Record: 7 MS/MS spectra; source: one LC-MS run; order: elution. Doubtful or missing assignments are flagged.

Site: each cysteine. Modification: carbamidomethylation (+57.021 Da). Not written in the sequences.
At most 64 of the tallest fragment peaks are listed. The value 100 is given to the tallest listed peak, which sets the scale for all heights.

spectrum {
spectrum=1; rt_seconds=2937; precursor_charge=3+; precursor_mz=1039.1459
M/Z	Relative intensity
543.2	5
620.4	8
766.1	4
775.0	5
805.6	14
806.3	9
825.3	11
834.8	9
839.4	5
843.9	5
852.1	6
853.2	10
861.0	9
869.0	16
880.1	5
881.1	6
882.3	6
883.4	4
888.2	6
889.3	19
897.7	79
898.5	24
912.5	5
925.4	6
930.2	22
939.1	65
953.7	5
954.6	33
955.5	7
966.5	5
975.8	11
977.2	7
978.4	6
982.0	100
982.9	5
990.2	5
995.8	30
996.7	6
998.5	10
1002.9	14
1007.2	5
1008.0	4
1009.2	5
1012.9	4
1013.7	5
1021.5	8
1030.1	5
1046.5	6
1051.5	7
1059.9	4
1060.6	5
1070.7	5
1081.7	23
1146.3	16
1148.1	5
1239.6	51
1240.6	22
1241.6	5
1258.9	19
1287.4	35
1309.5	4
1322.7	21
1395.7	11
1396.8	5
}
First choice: GDP(+15.99)GEAGPQGDQGREGPVGVP(+15.99)GDP(+15.99)GEAGPIGP(+15.99)K
Reliability: very low, 20%
Runners-up: GDP(+15.99)GEAGPQGDQGREGPVGVP(+15.99)GDP(+15.99)GEAGP(+15.99)IGPK (very low, 20%)
The site of the modification is ambiguous.
Interpreted peaks, taking the likeliest candidate: y10 (954.6), y13 +P(+15.99)GD (1239.6), y13++ (620.4), y15 +GV (1395.7), y24++ (1146.3), y26++ +PQ (1258.9), y27++ +G (1287.4), y28++ +A (1322.7), y31+++ +P(+15.99)GE (982.0), b6 (543.2), b18++ (861.0), b20++ +GV (939.1), b21++ +P(+15.99) (995.8), b23++ +GD (1081.7), b20-H2O++ (930.2), b9 or y18++ (825.3), b19++ or y19++ (889.3), y10 isotope (955.5), y13 isotope (1240.6), y15 isotope (1396.8)

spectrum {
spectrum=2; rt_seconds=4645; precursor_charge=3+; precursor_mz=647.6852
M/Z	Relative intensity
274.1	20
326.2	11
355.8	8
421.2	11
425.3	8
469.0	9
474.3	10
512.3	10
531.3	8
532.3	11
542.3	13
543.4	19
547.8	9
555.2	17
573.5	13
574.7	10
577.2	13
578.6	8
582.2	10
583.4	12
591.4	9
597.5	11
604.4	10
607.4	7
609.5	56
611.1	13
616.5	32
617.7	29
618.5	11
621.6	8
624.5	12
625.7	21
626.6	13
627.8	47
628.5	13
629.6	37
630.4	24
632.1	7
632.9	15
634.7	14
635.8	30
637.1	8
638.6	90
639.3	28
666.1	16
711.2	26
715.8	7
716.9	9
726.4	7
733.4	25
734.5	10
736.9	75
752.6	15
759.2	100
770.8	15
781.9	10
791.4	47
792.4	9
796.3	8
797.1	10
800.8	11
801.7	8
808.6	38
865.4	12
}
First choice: N(+0.98)PLVWVHASPEHVVVTR
Reliability: high, 95%
Share of listed intensity explained: 25% | Protein match: Inter-alpha-trypsin inhibitor heavy chain H4 (ITIH4, Q14624) | Species: Homo sapiens
Interpreted peaks: y4 (474.3), y5 +V (573.5), y8++ +PEH (469.0), y9++ +S (512.3), y10++ +A (547.8), y12++ +VH (666.1), y13++ +W (759.2), y14++ +V (808.6), y16+++ +PL (609.5), b3 +N(+0.98)PL (326.2), b4 +V (425.3), y11++ or b11++ (616.5)

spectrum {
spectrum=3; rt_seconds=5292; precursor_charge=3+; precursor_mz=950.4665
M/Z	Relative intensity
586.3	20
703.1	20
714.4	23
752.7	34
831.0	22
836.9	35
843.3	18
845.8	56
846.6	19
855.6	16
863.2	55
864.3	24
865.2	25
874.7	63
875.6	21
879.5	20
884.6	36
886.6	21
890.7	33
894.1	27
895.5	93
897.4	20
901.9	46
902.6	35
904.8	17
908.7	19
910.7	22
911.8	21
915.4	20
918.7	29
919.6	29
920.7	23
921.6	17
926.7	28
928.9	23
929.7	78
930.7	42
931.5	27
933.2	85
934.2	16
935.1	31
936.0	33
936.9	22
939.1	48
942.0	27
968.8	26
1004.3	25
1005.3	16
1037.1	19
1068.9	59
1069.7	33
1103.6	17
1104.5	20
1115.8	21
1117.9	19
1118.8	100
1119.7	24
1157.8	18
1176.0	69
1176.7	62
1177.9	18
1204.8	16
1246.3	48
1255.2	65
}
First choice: TIDRLAGKPTHVN(+0.98)VSVVM(+15.99)AEVDGTCY
Reliability: low, 40%
Interpreted peaks: y6 (714.4), y7 +E (843.3), b8 (855.6), b13++ (703.1), b14++ +V (752.7), b16++ +SV (845.8), b17++ +V (895.5), b18++ +M(+15.99) (968.8), b19++ +A (1004.3), b20++ +E (1068.9), b22++ +VD (1176.0)

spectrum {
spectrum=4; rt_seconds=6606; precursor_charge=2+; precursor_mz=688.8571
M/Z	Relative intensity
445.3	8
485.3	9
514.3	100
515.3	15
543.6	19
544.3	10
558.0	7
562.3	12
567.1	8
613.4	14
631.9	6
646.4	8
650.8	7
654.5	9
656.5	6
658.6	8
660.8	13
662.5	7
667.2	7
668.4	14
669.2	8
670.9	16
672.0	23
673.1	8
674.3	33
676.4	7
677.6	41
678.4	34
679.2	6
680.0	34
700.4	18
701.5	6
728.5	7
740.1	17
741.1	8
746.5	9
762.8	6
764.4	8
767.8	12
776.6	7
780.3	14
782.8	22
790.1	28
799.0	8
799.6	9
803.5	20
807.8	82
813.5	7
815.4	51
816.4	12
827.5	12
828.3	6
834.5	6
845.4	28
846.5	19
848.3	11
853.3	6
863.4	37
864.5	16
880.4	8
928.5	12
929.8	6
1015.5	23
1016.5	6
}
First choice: FN(+0.98)VSLDSVPELR
Reliability: very high, 98%
Share of listed intensity explained: 41% | Protein match: N-acylethanolamine-hydrolyzing acid amidase (NAAA, Q02083) | Species: Homo sapiens
Interpreted peaks: y4 (514.3), y5 +V (613.4), y6 +S (700.4), y7 +D (815.4), y8 +L (928.5), y9 +S (1015.5), y10++ +V (558.0), b5 (562.3), b7 +DS (764.4), b8 +V (863.4), b5-H2O (544.3), b8-H2O (845.4), parent-H2O++ (680.0), y4 isotope (515.3), y6 isotope (701.5), y7 isotope (816.4), b8-H2O isotope (846.5), b8 isotope (864.5), y9 isotope (1016.5)

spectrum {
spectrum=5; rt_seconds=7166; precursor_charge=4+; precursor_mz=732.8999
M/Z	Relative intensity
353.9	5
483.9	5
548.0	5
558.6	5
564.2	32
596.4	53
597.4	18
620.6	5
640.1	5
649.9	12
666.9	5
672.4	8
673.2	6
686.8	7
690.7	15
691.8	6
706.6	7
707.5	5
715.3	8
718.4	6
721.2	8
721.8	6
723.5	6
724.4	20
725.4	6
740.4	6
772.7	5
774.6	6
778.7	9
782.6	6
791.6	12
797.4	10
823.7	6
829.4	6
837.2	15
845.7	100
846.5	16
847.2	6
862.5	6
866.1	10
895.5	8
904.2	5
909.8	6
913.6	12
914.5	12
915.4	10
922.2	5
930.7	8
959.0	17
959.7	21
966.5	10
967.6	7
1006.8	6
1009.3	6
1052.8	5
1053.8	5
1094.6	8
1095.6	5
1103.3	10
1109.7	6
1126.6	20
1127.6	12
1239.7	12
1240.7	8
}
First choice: GLYHLN(+0.98)LTVGGIPFHEKDLVQPINPR
Reliability: high, 85%
Share of listed intensity explained: 51% | Protein match: Growth arrest-specific protein 6 (GAS6, Q14393) | Species: Homo sapiens
Interpreted peaks: y5 (596.4), y6 +Q (724.4), y12++ (723.5), y13++ +F (797.4), y14++ +P (845.7), y17++ +GGI (959.0), y23+++ (866.1), b11 (1126.6), b12 +I (1239.7), b20++ (1103.3), b21+++ +Q (778.7), b8-H2O (895.5), y14+++ or b11++ (564.2), b20-NH3++ or b20-H2O++ (1094.6), y5 isotope (597.4), y6 isotope (725.4), b11 isotope (1127.6), b12 isotope (1240.7)

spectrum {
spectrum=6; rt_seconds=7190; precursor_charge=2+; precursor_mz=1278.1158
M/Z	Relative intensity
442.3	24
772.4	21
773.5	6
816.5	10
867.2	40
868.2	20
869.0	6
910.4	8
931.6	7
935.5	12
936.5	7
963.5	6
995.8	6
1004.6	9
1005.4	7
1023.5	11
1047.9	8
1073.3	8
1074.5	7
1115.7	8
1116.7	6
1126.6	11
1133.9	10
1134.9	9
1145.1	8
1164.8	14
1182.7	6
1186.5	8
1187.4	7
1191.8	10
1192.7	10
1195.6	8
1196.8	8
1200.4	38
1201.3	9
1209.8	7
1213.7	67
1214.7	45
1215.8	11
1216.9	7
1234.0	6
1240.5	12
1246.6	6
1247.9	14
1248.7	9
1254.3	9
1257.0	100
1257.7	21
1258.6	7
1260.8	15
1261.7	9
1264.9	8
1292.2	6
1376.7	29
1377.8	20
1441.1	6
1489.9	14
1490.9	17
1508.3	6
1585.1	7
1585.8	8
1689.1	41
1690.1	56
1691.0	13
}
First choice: (+43.01)-IASFSQNCDIYPGKDFVQPPTK
Reliability: low, 40%
Interpreted peaks: y4 (442.3), y7 +FVQ (816.5), y8 +D (931.6), y11 +PGK (1213.7), y12 +Y (1376.7), y13 +I (1489.9), y18++ (1047.9), y20++ +SF (1164.8), y21++ +A (1200.4), y11-H2O (1195.6), y11-H2O isotope (1196.8), y11 isotope (1214.7), y12 isotope (1377.8)

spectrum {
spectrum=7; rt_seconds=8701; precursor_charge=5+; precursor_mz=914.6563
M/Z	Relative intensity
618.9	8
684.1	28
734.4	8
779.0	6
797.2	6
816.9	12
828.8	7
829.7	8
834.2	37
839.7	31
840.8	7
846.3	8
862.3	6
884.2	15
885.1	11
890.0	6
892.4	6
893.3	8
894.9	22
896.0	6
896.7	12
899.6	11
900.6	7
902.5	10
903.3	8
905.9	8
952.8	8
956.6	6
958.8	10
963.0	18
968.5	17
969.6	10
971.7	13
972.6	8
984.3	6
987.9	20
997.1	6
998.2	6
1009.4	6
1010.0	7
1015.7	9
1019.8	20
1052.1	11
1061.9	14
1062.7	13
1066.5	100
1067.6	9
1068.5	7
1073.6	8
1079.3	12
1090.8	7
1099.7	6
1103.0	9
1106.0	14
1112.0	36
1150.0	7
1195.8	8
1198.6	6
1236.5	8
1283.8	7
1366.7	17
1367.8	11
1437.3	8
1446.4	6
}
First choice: CFGEQVTYHNPPLLFDLSRDPSESTPLTPATEPLHDFVIK selected as M+1
Reliability: very high, 98%
Share of listed intensity explained: 30% | Protein match: Arylsulfatase F (ARSF, P54793) | Species: Homo sapiens
Interpreted peaks: y8 (968.5), y10 +TE (1198.6), y12 +PA (1366.7), y12++ (684.1), y13++ +T (734.4), y15++ +PL (839.7), y16++ +T (890.0), y24+++ (884.2), y26+++ +FD (971.7), y30+++ (1112.0), b10 (1236.5), b10++ (618.9), b15++ (902.5), b20++ (1195.8), b25++ (1446.4), y8 isotope (969.6), y12 isotope (1367.8)

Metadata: In terms of species, the sample is from Homo sapiens. The proteins underwent trypsin digestion. The peptide ions were fragmented by CID. Low-resolution MS/MS; allow 0.5 m/z on fragment masses.